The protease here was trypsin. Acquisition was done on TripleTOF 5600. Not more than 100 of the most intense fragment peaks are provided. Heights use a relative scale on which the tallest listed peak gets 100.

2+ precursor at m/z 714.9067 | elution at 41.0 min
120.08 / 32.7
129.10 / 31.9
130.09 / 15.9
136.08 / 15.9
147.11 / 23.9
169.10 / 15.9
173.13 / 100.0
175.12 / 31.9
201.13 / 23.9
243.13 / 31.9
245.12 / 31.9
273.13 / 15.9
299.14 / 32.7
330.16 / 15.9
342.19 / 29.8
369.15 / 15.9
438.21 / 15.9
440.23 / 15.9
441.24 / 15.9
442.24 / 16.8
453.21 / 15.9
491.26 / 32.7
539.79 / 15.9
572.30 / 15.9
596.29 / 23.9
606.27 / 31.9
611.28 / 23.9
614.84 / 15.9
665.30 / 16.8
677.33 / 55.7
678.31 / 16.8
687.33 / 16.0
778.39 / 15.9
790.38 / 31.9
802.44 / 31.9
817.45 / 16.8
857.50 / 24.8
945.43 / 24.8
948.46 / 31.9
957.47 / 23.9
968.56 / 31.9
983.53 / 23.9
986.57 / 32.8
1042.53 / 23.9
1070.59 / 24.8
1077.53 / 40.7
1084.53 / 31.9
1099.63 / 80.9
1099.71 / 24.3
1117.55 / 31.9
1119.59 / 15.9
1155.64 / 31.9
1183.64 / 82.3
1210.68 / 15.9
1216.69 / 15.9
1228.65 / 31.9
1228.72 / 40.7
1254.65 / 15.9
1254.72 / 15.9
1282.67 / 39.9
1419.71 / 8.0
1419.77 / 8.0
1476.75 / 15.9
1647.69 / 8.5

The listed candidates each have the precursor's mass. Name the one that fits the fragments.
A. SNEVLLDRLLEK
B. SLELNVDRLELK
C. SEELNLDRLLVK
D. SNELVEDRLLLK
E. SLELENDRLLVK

Candidate E.

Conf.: 99%
Interpreted peaks: 173.13 a2 | 1183.64 b10 | 1099.63 y9 | 986.57 y8 | 129.10 y1-18 | 968.56 y8-18 | 1155.64 a10 | 201.13 b2 | 147.11 y1 | 957.47 b8 | 130.09 y1-17 | 330.16 b3 | 572.30 b5 | 614.84 y10^2 | 1210.68 y10-18